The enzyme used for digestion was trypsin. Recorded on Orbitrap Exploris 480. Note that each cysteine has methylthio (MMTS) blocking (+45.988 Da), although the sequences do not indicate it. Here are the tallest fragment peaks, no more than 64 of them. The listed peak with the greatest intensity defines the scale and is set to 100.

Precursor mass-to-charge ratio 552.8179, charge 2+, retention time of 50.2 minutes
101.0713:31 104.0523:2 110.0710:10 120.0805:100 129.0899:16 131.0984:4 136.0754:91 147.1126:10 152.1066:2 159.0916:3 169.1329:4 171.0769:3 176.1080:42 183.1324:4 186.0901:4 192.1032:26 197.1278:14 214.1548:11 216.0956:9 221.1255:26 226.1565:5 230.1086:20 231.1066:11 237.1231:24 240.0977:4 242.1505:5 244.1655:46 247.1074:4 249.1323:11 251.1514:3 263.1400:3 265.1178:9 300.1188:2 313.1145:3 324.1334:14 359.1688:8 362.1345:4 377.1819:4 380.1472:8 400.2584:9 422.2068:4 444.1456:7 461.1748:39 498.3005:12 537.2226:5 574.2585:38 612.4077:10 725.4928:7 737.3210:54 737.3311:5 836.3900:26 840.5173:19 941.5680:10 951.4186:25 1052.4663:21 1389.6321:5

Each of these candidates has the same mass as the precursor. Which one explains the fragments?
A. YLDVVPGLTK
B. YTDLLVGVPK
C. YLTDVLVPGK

B. b and y ion matches: 2 for A, 9 for B and 4 for C.

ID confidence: 99%
Fragment assignments:
136.0754,Imm-Y
147.1126,y1+
226.1565,y2-H2O+
237.1231,a2+
244.1655,y2+
247.1074,b2-H2O+
265.1178,b2+
362.1345,b3-H2O+
380.1472,b3+
400.2584,y4+
612.4077,y6+
725.4928,y7+
840.5173,y8+
941.5680,y9+
Probable second peptide in the scan: FTQLNTDVYIHCR (3+), giving b3+ 377.1819, y3+ 461.1748, y4+ 574.2585, y5+ 737.3210, y6+ 836.3900, y7+ 951.4186, y8+ 1052.4663